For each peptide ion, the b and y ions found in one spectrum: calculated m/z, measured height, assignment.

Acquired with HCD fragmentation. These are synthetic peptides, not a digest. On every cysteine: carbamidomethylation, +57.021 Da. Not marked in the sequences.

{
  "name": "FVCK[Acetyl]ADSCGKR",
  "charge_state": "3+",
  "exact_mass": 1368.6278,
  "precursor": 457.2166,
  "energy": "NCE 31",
  "data": [[175.119, 18, "y1"], [247.144, 15, "b2"], [260.637, 1, "y4++"], [303.214, 2, "y2"], [304.153, 19, "y5++"], [360.235, 17, "y3"], [361.666, 8, "y6++"], [397.185, 16, "y7++"], [407.175, 2, "b3"], [482.237, 30, "y8++"], [520.266, 13, "y4"], [562.253, 100, "y9++"], [607.298, 39, "y5"], [611.787, 20, "y10++"], [722.325, 40, "y6"], [793.362, 91, "y7"], [963.468, 14, "y8"]]
}

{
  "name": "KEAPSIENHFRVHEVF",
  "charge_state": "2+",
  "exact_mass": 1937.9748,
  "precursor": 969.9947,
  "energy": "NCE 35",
  "data": [[166.086, 11, "y1"], [258.145, 14, "b2"], [265.155, 5, "y2"], [329.182, 62, "b3"], [513.267, 8, "b5"], [531.256, 25, "y4"], [626.351, 13, "b6"], [630.325, 10, "y5"], [713.865, 6, "y11++"], [755.393, 8, "b7"], [757.381, 12, "y12++"], [773.400, 30, "b13++"], [786.426, 28, "y6"], [805.907, 100, "y13++"], [837.921, 63, "b14++"], [841.426, 66, "y14++"], [869.436, 7, "b8"], [887.455, 38, "b15++"], [905.947, 7, "y15++"], [933.494, 42, "y7"], [1006.495, 7, "b9"], [1070.553, 30, "y8"], [1184.596, 38, "y9"], [1309.665, 8, "b11"], [1313.639, 32, "y10"], [1426.723, 7, "y11"], [1513.755, 7, "y12"], [1610.807, 20, "y13"]]
}

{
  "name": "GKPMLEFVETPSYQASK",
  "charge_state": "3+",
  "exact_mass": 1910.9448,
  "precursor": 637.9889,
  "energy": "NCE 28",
  "data": [[147.113, 2, "y1"], [186.124, 25, "b2"], [234.145, 4, "y2"], [305.182, 5, "y3"], [390.698, 71, "y7++"], [402.210, 3, "b7++"], [414.217, 1, "b4"], [433.241, 5, "y4"], [441.222, 14, "y8++"], [516.265, 2, "b9++"], [527.301, 5, "b5"], [566.789, 3, "b10++"], [596.304, 9, "y5"], [656.344, 10, "b6"], [683.336, 17, "y6"], [693.333, 2, "y12++"], [780.389, 100, "y7"], [803.412, 24, "b7"], [863.921, 2, "y15++"], [881.436, 25, "y8"], [883.427, 3, "b16++"], [902.480, 13, "b8"], [1010.479, 21, "y9"], [1031.523, 17, "b9"], [1109.547, 2, "y10"], [1132.571, 9, "b10"]]
}

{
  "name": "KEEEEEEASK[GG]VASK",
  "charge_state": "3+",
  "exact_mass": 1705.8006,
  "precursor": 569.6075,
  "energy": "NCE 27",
  "data": [[147.113, 20, "y1"], [234.145, 49, "y2"], [258.145, 4, "b2"], [305.182, 44, "y3"], [323.140, 2, "b5++"], [323.698, 7, "y5++"], [367.214, 39, "y6++"], [387.187, 8, "b3"], [387.661, 10, "b6++"], [402.732, 42, "y7++"], [404.250, 51, "y4"], [452.183, 18, "b7++"], [467.254, 11, "y8++"], [487.701, 7, "b8++"], [516.230, 16, "b4"], [531.217, 6, "b9++"], [596.296, 3, "y10++"], [645.273, 43, "b5"], [646.388, 36, "y5"], [652.286, 8, "b10++"], [660.818, 3, "y11++"], [701.820, 7, "b11++"], [725.339, 6, "y12++"], [733.420, 100, "y6"], [737.339, 14, "b12++"], [774.315, 65, "b6"], [780.855, 13, "b13++"], [789.860, 13, "y13++"], [804.457, 56, "y7"], [903.358, 62, "b7"], [933.500, 16, "y8"], [974.395, 26, "b8"], [1061.427, 9, "b9"], [1062.543, 2, "y9"], [1191.585, 1, "y10"]]
}

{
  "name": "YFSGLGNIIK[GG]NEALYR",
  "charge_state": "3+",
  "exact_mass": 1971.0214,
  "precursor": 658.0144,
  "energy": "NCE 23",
  "data": [[175.119, 3, "y1"], [311.139, 22, "b2"], [338.182, 4, "y2"], [398.171, 4, "b3"], [451.266, 4, "y3"], [504.267, 7, "y7++"], [522.303, 6, "y4"], [560.809, 3, "y8++"], [568.277, 3, "b5"], [604.327, 3, "b10++"], [617.351, 2, "y9++"], [651.346, 6, "y5"], [674.373, 3, "y10++"], [702.883, 13, "y11++"], [725.870, 2, "b12++"], [739.341, 1, "b7"], [759.425, 2, "y12++"], [765.389, 10, "y6"], [787.936, 13, "y13++"], [831.452, 100, "y14++"], [852.425, 4, "b8"], [904.986, 11, "y15++"], [965.509, 3, "b9"], [1007.527, 6, "y7"], [1120.611, 2, "y8"]]
}

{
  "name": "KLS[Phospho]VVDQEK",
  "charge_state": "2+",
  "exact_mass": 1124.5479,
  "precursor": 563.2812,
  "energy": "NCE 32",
  "data": [[147.113, 69, "y1"], [242.186, 100, "b2"], [276.155, 21, "y2"], [404.214, 50, "y3"], [519.241, 64, "y4"], [618.309, 55, "y5"], [717.378, 67, "y6"], [722.348, 24, "b6"], [884.376, 40, "y7"], [979.450, 12, "b8"]]
}

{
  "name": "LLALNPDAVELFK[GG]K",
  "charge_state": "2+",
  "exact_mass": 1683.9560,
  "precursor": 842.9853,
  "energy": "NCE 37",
  "data": [[147.113, 5, "y1"], [227.175, 100, "b2"], [298.213, 71, "b3"], [389.251, 39, "y2"], [411.297, 3, "b4"], [525.340, 3, "b5"], [536.319, 32, "y3"], [580.819, 7, "y9++"], [649.403, 22, "y4"], [778.446, 21, "y5"], [877.514, 10, "y6"], [948.551, 15, "y7"], [1063.578, 8, "y8"], [1160.631, 51, "y9"], [1274.674, 10, "y10"]]
}